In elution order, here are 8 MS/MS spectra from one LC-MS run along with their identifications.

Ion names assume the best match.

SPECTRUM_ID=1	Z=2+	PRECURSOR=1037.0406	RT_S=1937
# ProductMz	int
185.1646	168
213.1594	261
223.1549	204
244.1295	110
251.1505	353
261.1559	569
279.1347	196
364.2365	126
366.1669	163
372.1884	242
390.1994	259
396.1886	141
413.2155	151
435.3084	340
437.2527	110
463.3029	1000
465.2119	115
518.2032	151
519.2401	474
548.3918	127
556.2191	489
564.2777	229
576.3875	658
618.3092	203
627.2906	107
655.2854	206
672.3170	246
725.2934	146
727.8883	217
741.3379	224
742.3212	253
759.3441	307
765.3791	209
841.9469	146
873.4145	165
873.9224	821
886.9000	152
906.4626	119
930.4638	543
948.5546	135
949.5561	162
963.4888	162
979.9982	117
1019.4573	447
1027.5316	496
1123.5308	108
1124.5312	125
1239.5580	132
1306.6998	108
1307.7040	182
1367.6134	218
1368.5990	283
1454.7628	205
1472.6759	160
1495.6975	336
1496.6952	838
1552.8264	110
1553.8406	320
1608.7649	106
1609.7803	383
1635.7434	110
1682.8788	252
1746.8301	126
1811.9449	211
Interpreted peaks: y2 = 261.1559, y3 = 390.1994, y4 = 519.2401, y5 = 618.3092, y6 = 765.3791, y9 = 1124.5312, y10 = 1239.5580, y11 = 1368.5990, y12 = 1496.6952, y13 = 1609.7803, y14 = 1746.8301, y14 2+ = 873.9224, y15 2+ = 930.4638, y16 2+ = 979.9982, b2 = 213.1594, b4 = 463.3029, b5 = 576.3875, b8 = 948.5546, b11 = 1307.7040, b12 = 1454.7628, b12 2+ = 727.8883, b13 = 1553.8406, b14 = 1682.8788, b14 2+ = 841.9469, b15 = 1811.9449, b15 2+ = 906.4626, b16 2+ = 963.4888, y2-NH3 = 244.1295, y3-H2O = 372.1884, a2 = 185.1646, a4 = 435.3084, p-H2O 2+ = 1027.5316, internal-LH = 251.1505, internal-LHI = 364.2365, b8 isotope = 949.5561
Candidates:
1. IVLHIKEDQ[+0.9840]TEFVEENK selected as M+1 0.90

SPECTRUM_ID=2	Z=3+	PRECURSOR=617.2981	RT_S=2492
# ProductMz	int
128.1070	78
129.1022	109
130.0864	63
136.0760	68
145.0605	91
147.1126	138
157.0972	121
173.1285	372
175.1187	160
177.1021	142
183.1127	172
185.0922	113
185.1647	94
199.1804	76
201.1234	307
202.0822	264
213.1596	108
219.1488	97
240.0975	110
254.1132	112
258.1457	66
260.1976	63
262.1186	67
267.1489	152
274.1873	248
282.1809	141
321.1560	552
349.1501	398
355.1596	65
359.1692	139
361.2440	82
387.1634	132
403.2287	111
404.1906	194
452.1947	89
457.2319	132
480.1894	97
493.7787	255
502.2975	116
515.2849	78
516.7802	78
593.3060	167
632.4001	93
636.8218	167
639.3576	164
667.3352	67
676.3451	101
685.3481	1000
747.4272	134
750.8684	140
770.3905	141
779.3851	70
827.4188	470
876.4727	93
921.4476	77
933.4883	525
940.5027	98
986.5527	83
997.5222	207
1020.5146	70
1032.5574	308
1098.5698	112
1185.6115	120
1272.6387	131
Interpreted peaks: y1 = 175.1187, y2 = 274.1873, y3 = 403.2287, y4 = 502.2975, y5 = 639.3576, y6 = 770.3905, y7 = 827.4188, y8 = 940.5027, y9 = 997.5222, y10 = 1098.5698, y11 = 1185.6115, y11 2+ = 593.3060, y12 = 1272.6387, y12 2+ = 636.8218, y13 2+ = 685.3481, y14 2+ = 750.8684, b2 = 145.0605, b3 = 202.0822, b4 = 349.1501, b5 = 480.1894, y13-H2O 2+ = 676.3451, a4 = 321.1560, a5 = 452.1947, internal-PS-CO = 157.0972, internal-PS = 185.0922, internal-GGF = 262.1186
Candidates:
1. SGGFMPSSTGIGMHVEVR selected as M+1 0.99

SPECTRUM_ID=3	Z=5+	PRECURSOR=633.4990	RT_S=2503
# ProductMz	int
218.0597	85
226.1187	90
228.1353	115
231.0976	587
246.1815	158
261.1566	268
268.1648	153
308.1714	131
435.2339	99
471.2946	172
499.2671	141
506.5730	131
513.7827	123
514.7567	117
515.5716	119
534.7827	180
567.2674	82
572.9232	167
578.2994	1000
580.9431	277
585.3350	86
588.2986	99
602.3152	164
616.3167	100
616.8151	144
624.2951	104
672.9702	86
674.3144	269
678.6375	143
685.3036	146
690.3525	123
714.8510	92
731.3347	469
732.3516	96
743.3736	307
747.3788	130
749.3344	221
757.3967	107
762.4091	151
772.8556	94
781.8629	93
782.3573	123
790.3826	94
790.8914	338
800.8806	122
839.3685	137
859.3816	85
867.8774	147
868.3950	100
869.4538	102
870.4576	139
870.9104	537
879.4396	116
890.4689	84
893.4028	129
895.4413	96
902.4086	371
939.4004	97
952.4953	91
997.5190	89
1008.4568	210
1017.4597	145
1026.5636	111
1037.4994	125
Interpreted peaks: y2 = 261.1566, y4 = 471.2946, y5 = 585.3350, y7 = 869.4538, y7 2+ = 435.2339, y9 = 997.5190, y9 2+ = 499.2671, y10 2+ = 534.7827, y11 2+ = 578.2994, y13 2+ = 714.8510, y14 2+ = 743.3736, y15 2+ = 800.8806, b3 = 308.1714, b7 = 762.4091, b9 2+ = 514.7567, b10 2+ = 588.2986, b12 2+ = 674.3144, b13 2+ = 731.3347, b14 2+ = 781.8629, b15 2+ = 839.3685, b16 2+ = 867.8774, b14-H2O 2+ = 772.8556, b16-NH3 2+ = 859.3816, b17-NH3 2+ = 939.4004, internal-GC[+57.0215] = 218.0597, internal-LN = 228.1353, b14 2+ isotope = 782.3573, y7 isotope = 870.4576
Candidates:
1. GLHGFHIHEFGDNTN[+0.9840]GC[+57.0215]ISAGAHFNPLNK selected as M+1 0.90

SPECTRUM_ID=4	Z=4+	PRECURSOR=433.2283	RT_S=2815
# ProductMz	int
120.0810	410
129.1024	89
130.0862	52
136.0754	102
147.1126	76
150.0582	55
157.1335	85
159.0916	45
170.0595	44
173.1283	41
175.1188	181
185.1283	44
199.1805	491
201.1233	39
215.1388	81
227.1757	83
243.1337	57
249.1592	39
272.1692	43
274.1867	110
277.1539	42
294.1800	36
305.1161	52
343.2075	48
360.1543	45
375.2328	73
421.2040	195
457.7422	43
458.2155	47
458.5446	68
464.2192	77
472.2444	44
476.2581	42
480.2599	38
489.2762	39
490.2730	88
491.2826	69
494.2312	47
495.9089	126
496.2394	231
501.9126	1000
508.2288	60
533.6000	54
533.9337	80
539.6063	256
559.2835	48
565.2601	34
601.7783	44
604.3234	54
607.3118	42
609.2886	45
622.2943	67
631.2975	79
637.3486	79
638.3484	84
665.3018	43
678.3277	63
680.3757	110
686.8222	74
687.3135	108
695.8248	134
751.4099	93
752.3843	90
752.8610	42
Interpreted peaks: y1 = 175.1188, y2 = 274.1867, y3 = 375.2328, y4 = 489.2762, y11 2+ = 631.2975, y11 3+ = 421.2040, y12 2+ = 695.8248, y12 3+ = 464.2192, y13 3+ = 501.9126, y14 3+ = 539.6063, b2 = 227.1757, b12 2+ = 678.3277, y4-NH3 = 472.2444, y11-H2O 2+ = 622.2943, y12-H2O 2+ = 686.8222, y12-NH3 2+ = 687.3135, a2 = 199.1805, internal-TV-CO = 173.1283, internal-TV = 201.1233, internal-LE-CO = 215.1388, internal-LE = 243.1337
Candidates:
1. LILEVAQHLGENTVR and a calcium ion in place of two protons (+37.947 Da), position not fixed by the fragments 0.90

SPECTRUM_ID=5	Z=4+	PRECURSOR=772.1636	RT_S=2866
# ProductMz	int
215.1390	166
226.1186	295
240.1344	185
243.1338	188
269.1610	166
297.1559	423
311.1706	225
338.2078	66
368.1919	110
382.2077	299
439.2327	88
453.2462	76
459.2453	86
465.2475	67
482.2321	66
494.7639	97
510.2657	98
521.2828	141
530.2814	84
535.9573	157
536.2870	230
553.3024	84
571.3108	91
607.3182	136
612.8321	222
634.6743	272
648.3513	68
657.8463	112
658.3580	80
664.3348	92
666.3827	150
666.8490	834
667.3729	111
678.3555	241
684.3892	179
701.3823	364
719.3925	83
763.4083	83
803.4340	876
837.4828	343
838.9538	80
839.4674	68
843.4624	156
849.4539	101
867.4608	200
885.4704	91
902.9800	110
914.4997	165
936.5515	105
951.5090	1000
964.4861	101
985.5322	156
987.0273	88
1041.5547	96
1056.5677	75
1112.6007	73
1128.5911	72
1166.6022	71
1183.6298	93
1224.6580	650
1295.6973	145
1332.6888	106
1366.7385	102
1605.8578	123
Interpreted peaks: y6 = 701.3823, y8 = 843.4624, y9 = 914.4997, y10 = 985.5322, y11 = 1056.5677, y13 = 1224.6580, y13 2+ = 612.8321, y14 = 1295.6973, y14 2+ = 648.3513, y15 = 1366.7385, y16 2+ = 719.3925, y18 = 1605.8578, y18 2+ = 803.4340, y18 3+ = 535.9573, y19 2+ = 838.9538, y20 2+ = 867.4608, y21 2+ = 902.9800, y22 2+ = 951.5090, y22 3+ = 634.6743, y23 2+ = 987.0273, y23 3+ = 658.3580, b2 = 243.1338, b5 = 571.3108, b6 = 684.3892, b9 = 885.4704, b11 = 1041.5547, b12 = 1112.6007, b13 = 1183.6298, b3-H2O = 338.2078, b5-H2O = 553.3024, b6-H2O = 666.3827, b6-NH3 = 667.3729, b13-NH3 = 1166.6022, a2 = 215.1390, internal-PAG = 226.1186, internal-AAP = 240.1344, internal-GAAP = 297.1559, internal-AAPA = 311.1706, internal-PAAAA = 382.2077, internal-PAAAAA = 453.2462, internal-PAGAPA = 465.2475, y18 3+ isotope = 536.2870
Candidates:
1. ELITNIGSGVGAAPAGAPAAAAPAAAAAAPAKEEK selected as M+1 0.99

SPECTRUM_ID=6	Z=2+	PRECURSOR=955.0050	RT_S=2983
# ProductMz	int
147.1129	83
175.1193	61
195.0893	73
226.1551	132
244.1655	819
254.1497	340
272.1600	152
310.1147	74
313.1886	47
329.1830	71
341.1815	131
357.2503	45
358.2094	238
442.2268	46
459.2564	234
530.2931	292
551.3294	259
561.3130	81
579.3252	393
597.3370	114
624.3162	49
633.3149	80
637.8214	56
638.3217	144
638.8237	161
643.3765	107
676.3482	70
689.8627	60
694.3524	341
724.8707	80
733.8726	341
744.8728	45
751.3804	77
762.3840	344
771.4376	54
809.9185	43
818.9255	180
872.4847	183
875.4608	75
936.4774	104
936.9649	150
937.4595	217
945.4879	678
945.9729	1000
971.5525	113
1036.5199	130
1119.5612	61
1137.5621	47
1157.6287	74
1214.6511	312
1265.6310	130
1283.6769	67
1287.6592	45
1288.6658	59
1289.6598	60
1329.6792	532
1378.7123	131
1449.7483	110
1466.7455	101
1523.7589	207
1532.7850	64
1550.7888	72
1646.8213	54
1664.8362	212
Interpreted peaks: y1 = 147.1129, y2 = 244.1655, y3 = 358.2094, y4 = 459.2564, y5 = 530.2931, y6 = 643.3765, y7 = 771.4376, y8 = 872.4847, y9 = 971.5525, y10 = 1157.6287, y11 = 1214.6511, y12 = 1329.6792, y13 = 1466.7455, y13 2+ = 733.8726, y14 = 1523.7589, y14 2+ = 762.3840, y15 2+ = 818.9255, y16 2+ = 875.4608, b3 = 272.1600, b6 = 579.3252, b7 = 694.3524, b8 = 751.3804, b9 = 937.4595, b10 = 1036.5199, b11 = 1137.5621, b12 = 1265.6310, b12 2+ = 633.3149, b13 = 1378.7123, b13 2+ = 689.8627, b14 = 1449.7483, b15 = 1550.7888, b16 = 1664.8362, y2-H2O = 226.1551, y3-NH3 = 341.1815, y4-NH3 = 442.2268, y13-H2O 2+ = 724.8707, y15-H2O 2+ = 809.9185, b3-H2O = 254.1497, b6-H2O = 561.3130, b11-H2O = 1119.5612, b12-H2O 2+ = 624.3162, b15-H2O = 1532.7850, b16-H2O = 1646.8213, a6 = 551.3294, p-H2O 2+ = 945.4879, internal-GH = 195.0893, internal-GHN[+0.9840] = 310.1147, internal-QIA = 313.1886, internal-VTQ = 329.1830
Candidates:
1. GTLLGHN[+0.9840]GWVTQIATNPK selected as M+1 0.90

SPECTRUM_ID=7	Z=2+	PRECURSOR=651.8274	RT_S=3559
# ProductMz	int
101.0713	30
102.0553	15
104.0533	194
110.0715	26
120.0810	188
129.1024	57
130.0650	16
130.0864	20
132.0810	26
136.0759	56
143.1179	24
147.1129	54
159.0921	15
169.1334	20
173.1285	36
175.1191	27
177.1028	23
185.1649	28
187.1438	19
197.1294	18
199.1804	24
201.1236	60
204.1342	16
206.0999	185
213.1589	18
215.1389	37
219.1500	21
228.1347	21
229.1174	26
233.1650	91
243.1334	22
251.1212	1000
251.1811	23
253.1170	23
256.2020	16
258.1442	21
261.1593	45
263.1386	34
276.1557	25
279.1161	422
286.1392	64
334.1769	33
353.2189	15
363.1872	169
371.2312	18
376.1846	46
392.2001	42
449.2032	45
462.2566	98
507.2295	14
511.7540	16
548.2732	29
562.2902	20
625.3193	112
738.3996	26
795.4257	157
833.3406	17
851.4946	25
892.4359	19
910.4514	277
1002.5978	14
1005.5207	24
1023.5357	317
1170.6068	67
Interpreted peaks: y1 = 147.1129, y2 = 276.1557, y3 = 363.1872, y4 = 462.2566, y5 = 625.3193, y6 = 738.3996, y7 = 795.4257, y8 = 910.4514, y9 = 1023.5357, y10 = 1170.6068, b2 = 279.1161, b3 = 392.2001, b4 = 507.2295, y1-H2O = 129.1024, y1-NH3 = 130.0864, y2-H2O = 258.1442, y8-H2O = 892.4359, y9-H2O = 1005.5207, a2 = 251.1212, internal-LD-CO = 201.1236, internal-LD = 229.1174, internal-FL-CO = 233.1650, internal-FL = 261.1593, internal-YV = 263.1386, internal-LDG = 286.1392, internal-GLY = 334.1769, internal-FLD = 376.1846, internal-DGLY = 449.2032, Imm-E = 102.0553, Imm-M = 104.0533, Imm-F = 120.0810, Imm-Y = 136.0759
Candidates:
1. MFLDGLYVSEK selected as M+1 0.99

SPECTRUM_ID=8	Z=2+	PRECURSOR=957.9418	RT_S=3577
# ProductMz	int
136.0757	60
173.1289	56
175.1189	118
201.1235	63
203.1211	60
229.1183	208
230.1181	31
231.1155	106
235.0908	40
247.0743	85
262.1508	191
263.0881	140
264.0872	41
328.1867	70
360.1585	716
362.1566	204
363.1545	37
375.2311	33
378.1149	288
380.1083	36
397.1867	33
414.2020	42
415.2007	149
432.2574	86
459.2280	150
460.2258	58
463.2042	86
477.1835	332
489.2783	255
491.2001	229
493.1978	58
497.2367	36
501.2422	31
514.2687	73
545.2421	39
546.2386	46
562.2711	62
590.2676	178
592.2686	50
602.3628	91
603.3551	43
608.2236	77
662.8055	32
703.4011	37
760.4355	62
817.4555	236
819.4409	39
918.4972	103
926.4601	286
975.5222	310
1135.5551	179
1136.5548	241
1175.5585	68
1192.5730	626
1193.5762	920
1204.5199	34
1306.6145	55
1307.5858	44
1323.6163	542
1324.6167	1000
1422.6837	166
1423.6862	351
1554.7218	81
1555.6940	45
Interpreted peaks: y1 = 175.1189, y2 = 262.1508, y3 = 375.2311, y4 = 432.2574, y5 = 489.2783, y6 = 602.3628, y8 = 760.4355, y9 = 817.4555, y10 = 918.4972, y11 = 975.5222, y12 = 1135.5551, y13 = 1192.5730, y14 = 1323.6163, y15 = 1422.6837, b2 = 229.1183, b3 = 360.1585, b4 = 491.2001, b5 = 590.2676, y13-NH3 = 1175.5585, a2 = 201.1235, a4 = 463.2042, a5 = 562.2711, internal-MV-CO = 203.1211, internal-MV = 231.1155, internal-DM = 247.0743, internal-MM = 263.0881, internal-MMV = 362.1566, internal-DMM = 378.1149, internal-DMMV = 477.1835, internal-MMVM = 493.1978, y12 isotope = 1136.5548, y13 isotope = 1193.5762, y14 isotope = 1324.6167, y15 isotope = 1423.6862
Candidates:
1. IDMMVMGC[+57.0215]GTGGTLGGISR selected as M+2 0.99

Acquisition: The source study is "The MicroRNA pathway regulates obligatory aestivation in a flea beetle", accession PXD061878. Species: Psylliodes chrysocephalus. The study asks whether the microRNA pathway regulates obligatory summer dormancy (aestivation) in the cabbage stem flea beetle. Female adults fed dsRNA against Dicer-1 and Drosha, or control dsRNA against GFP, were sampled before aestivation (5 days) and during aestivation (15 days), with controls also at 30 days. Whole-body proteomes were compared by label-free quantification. Experimental condition: material: whole body, adult females (pool of 4). Digestion protease: trypsin. MS instrument: Q Exactive | fragmentation: HCD.